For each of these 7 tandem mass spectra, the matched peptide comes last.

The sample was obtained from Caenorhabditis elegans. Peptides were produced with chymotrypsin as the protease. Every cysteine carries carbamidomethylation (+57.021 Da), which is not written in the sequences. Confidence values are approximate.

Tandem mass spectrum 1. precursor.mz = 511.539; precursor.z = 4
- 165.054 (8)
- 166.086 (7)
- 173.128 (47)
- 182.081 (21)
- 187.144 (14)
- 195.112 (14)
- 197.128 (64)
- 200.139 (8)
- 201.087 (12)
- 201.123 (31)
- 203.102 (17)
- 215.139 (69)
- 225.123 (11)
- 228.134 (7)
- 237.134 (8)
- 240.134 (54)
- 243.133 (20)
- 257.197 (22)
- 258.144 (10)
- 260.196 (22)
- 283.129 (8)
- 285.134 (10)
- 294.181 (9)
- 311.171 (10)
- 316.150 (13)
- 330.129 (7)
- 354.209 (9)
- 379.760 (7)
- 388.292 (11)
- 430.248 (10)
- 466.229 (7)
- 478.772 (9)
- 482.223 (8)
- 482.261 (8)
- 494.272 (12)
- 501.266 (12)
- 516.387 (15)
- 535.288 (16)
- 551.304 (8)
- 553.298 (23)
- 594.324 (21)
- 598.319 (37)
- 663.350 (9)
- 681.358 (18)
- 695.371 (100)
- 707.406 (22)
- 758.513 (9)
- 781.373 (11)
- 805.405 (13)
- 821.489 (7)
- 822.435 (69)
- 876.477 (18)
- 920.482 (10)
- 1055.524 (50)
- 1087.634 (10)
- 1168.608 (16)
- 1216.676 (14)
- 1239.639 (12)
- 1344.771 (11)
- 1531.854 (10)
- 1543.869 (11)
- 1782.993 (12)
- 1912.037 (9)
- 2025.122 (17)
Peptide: EIEKAQKEAEEIEKKKL
Confidence: 0.99
Next best: none close
Protein match: MIF4G domain-containing protein (ifg-1, A0A486WX07)
Species: Caenorhabditis elegans
Marked peaks: 260.20 (y(2)), 388.29 (y(3)), 516.39 (y(4)), 758.51 (y(6)), 379.76 (y(6)++), 1087.63 (y(9)), 1216.68 (y(10)), 1344.77 (y(11)), 1543.87 (y(13)), 243.13 (b(2)), 1912.04 (b(16)), 1782.99 (y(15)-H2O), 225.12 (b(2)-H2O), 482.26 (b(4)-H2O), 553.30 (b(5)-H2O), 681.36 (b(6)-H2O), 215.14 (a(2)), 330.13 (int(EAE))

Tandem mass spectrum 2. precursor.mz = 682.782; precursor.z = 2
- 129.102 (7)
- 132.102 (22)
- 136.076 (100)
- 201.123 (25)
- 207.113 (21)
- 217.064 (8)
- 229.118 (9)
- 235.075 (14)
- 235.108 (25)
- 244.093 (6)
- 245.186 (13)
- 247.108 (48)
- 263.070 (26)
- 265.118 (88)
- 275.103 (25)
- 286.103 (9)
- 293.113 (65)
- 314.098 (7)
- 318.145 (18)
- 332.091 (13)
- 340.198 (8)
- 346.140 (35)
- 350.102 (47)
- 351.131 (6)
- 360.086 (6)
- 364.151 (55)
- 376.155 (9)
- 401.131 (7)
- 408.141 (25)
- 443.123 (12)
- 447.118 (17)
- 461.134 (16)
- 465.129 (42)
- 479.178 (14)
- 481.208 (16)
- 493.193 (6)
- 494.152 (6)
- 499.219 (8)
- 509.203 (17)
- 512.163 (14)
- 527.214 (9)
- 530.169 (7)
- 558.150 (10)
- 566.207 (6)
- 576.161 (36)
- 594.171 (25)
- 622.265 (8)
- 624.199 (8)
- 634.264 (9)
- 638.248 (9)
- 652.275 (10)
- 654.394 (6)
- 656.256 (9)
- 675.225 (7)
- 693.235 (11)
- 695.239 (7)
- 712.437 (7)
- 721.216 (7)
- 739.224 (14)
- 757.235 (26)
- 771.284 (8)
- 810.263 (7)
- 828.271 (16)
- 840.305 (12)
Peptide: EYAYEDSM(ox)DLL
Confidence: 0.99
Next best: none close
Protein match: Probable citrate synthase, mitochondrial (cts-1, P34575)
Species: Caenorhabditis elegans
Marked peaks: 132.10 (y(1)), 245.19 (y(2)), 293.11 (b(2)), 364.15 (b(3)), 527.21 (b(4)), 656.26 (b(5)), 771.28 (b(6)), 275.10 (b(2)-H2O), 346.14 (b(3)-H2O), 509.20 (b(4)-H2O), 638.25 (b(5)-H2O), 840.31 (b(7)-H2O), 265.12 (a(2)), 499.22 (a(4)), 332.09 (int(DSM(ox)-H2O)), 350.10 (int(DSM(ox))), 376.16 (int(M(ox)DL)), 408.14 (int(YED)), 465.13 (int(DSM(ox)D)), 479.18 (int(AYED)), 136.08 (imm Y)

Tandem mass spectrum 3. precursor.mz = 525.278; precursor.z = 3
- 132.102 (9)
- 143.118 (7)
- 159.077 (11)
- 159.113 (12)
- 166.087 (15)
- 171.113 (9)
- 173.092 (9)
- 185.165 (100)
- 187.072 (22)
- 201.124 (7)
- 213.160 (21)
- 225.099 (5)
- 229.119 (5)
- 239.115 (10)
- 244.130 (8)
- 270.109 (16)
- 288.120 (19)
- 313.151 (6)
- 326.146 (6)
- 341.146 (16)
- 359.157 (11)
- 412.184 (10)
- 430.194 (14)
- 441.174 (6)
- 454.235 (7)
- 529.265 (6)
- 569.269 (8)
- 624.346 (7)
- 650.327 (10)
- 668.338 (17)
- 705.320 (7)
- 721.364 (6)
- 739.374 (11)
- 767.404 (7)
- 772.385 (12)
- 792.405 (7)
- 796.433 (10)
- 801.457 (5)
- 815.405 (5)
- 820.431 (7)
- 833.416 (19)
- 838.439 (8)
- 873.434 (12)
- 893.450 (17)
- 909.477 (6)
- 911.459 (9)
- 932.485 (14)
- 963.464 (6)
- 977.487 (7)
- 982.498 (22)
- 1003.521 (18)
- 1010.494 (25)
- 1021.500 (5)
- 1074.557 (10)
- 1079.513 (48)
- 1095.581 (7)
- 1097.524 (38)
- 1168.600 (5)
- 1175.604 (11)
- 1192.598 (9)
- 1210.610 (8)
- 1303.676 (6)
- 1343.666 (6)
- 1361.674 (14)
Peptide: VLGETAAVKDTHSVF
Confidence: 0.99
Next best: none close
Protein match: Dolichyl-diphosphooligosaccharide--protein glycosyltransferase 48 kDa subunit (ostb-1, P45971)
Species: Caenorhabditis elegans
Marked peaks: 166.09 (y(1)), 705.32 (y(6)), 833.42 (y(7)), 932.49 (y(8)), 1003.52 (y(9)), 1074.56 (y(10)), 1175.60 (y(11)), 1361.67 (y(13)), 213.16 (b(2)), 815.41 (y(7)-H2O), 529.27 (y(10)-NH3++), 1343.67 (y(13)-H2O), 185.17 (a(2)), 244.13 (int(TAA)), 270.11 (int(GET-H2O)), 288.12 (int(GET)), 326.15 (int(THS)), 359.16 (int(GETA)), 441.17 (int(DTHS))

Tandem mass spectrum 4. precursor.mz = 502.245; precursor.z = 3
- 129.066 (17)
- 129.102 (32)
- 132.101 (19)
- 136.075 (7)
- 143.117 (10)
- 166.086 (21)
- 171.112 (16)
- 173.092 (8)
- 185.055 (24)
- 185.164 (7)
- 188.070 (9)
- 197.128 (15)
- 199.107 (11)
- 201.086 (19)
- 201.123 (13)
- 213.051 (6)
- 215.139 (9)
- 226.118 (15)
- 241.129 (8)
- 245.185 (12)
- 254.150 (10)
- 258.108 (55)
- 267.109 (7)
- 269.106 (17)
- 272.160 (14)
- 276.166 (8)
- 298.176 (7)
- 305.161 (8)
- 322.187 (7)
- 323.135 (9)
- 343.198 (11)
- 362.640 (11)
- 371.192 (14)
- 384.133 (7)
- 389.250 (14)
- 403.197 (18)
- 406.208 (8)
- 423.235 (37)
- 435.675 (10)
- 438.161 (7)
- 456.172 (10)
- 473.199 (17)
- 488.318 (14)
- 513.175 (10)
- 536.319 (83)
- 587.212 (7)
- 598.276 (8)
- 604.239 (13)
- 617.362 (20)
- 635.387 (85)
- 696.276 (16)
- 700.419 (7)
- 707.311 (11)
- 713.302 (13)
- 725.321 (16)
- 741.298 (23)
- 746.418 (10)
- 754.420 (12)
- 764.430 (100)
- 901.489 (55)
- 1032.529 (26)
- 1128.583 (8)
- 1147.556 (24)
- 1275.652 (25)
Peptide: DNKDMHEVITRF
Confidence: 0.99
Next best: none close
Protein match: Glycine--tRNA ligase (gars-1, Q10039)
Species: Caenorhabditis elegans
Marked peaks: 166.09 (y(1)), 322.19 (y(2)), 423.24 (y(3)), 536.32 (y(4)), 635.39 (y(5)), 764.43 (y(6)), 901.49 (y(7)), 1032.53 (y(8)), 1147.56 (y(9)), 1275.65 (y(10)), 473.20 (b(4)), 604.24 (b(5)), 741.30 (b(6)), 435.68 (b(7)++), 305.16 (y(2)-NH3), 406.21 (y(3)-NH3), 746.42 (y(6)-H2O), 213.05 (b(2)-NH3), 456.17 (b(4)-NH3), 587.21 (b(5)-NH3), 362.64 (b(6)-NH3++), 713.30 (a(6)), 197.13 (int(IT-H2O)), 215.14 (int(IT)), 267.11 (int(HE)), 269.11 (int(MH)), 384.13 (int(DMH)), 513.18 (int(DMHE))

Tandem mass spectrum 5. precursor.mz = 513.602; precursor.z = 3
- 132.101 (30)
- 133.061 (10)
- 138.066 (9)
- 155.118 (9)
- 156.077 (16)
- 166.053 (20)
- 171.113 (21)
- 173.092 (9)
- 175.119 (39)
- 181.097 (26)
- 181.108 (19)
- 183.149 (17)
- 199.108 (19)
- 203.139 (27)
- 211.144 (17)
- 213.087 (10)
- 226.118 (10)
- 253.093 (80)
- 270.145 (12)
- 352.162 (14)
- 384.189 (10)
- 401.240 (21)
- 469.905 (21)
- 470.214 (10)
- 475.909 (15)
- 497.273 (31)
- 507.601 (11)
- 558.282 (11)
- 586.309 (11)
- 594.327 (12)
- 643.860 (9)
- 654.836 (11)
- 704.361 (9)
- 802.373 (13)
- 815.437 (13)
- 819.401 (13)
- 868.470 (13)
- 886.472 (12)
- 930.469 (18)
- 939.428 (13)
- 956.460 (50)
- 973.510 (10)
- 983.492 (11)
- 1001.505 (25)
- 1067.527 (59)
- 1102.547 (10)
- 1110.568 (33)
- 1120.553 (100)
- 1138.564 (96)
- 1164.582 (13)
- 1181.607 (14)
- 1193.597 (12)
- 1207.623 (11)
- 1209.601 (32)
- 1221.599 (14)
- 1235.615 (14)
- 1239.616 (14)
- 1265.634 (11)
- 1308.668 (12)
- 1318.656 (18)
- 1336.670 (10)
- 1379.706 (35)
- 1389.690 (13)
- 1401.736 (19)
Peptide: HDVNTRSEKAPTAL
Confidence: 0.99
Next best: none close
Protein match: Nicalin (nra-2, A5JYX8)
Species: Caenorhabditis elegans
Marked peaks: 132.10 (y(1)), 203.14 (y(2)), 401.24 (y(4)), 594.33 (y(11)++), 643.86 (y(12)++), 1401.74 (y(13)), 253.09 (b(2)), 352.16 (b(3)), 939.43 (b(8)), 470.21 (b(8)++), 1067.53 (b(9)), 1138.56 (b(10)), 1235.62 (b(11)), 1336.67 (b(12)), 704.36 (b(13)++), 1120.55 (b(10)-H2O), 1318.66 (b(12)-H2O), 1389.69 (b(13)-H2O), 1110.57 (a(10)), 1207.62 (a(11)), 1308.67 (a(12)), 507.60 (p-H2O+++), 171.11 (int(PT-CO)), 173.09 (int(TA)), 181.10 (int(PT-H2O)), 199.11 (int(PT)), 270.15 (int(APT))

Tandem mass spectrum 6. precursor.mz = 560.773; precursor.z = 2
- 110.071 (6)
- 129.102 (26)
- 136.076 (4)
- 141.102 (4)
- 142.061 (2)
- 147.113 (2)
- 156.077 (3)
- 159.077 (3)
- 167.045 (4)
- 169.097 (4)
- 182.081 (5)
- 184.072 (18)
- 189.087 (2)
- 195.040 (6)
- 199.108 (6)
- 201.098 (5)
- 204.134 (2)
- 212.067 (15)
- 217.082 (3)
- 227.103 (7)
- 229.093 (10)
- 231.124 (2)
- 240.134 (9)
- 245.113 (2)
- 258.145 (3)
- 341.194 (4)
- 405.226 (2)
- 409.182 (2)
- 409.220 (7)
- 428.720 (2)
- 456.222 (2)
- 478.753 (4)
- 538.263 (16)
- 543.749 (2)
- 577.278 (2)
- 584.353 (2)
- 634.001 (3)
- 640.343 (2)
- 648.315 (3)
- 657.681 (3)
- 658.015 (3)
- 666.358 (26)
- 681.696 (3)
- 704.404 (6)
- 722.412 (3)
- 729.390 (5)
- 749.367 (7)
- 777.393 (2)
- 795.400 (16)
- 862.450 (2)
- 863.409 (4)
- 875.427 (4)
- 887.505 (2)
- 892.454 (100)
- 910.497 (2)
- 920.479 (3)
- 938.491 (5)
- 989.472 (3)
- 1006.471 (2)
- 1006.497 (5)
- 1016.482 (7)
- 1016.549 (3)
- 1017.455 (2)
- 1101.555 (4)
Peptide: NNPEKERAY
Confidence: 0.99
Next best: none close
Protein match: Calcineurin-interacting protein 2 (cnp-2, Q9U2D6)
Species: Caenorhabditis elegans
Marked peaks: 182.08 (y(1)), 409.22 (y(3)), 538.26 (y(4)), 666.36 (y(5)), 795.40 (y(6)), 892.45 (y(7)), 1006.50 (y(8)), 229.09 (b(2)), 777.39 (y(6)-H2O), 875.43 (y(7)-NH3), 989.47 (y(8)-NH3), 212.07 (b(2)-NH3), 201.10 (a(2)), 199.11 (int(PE-CO)), 227.10 (int(PE)), 240.13 (int(EK-H2O)), 258.15 (int(EK)), 640.34 (int(PEKER)), 136.08 (imm Y)

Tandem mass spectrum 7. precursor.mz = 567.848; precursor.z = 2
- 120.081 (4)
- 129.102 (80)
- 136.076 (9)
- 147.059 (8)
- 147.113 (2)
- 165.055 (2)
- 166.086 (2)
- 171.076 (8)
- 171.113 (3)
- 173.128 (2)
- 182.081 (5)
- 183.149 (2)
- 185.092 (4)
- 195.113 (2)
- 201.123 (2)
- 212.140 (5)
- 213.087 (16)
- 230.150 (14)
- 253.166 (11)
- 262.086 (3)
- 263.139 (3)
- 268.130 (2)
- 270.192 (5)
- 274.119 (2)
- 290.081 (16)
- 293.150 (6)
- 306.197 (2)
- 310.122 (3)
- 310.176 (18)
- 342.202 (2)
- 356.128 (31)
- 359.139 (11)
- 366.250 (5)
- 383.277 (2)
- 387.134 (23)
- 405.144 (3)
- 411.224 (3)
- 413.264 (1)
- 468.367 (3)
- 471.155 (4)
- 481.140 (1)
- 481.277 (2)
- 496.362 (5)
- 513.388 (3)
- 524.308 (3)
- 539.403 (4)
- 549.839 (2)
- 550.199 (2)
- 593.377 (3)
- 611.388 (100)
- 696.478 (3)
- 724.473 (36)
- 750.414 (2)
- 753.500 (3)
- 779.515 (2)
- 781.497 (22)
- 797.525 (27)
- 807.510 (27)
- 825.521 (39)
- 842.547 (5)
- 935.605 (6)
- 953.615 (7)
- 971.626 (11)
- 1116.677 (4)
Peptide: IRIIDLTKY
Confidence: 0.99
Next best: none close
Protein match: WD_REPEATS_REGION domain-containing protein (pwp-1, Q9NAQ2)
Species: Caenorhabditis elegans
Marked peaks: 182.08 (y(1)), 310.18 (y(2)), 411.22 (y(3)), 524.31 (y(4)), 270.19 (b(2)), 383.28 (b(3)), 496.36 (b(4)), 611.39 (b(5)), 306.20 (b(5)++), 724.47 (b(6)), 825.52 (b(7)), 413.26 (b(7)++), 953.62 (b(8)), 293.15 (y(2)-NH3), 253.17 (b(2)-NH3), 366.25 (b(3)-NH3), 593.38 (b(5)-H2O), 807.51 (b(7)-H2O), 935.61 (b(8)-H2O), 468.37 (a(4)), 696.48 (a(6)), 797.53 (a(7)), 212.14 (int(TK-H2O)), 230.15 (int(TK)), 342.20 (int(IID)), 136.08 (imm Y)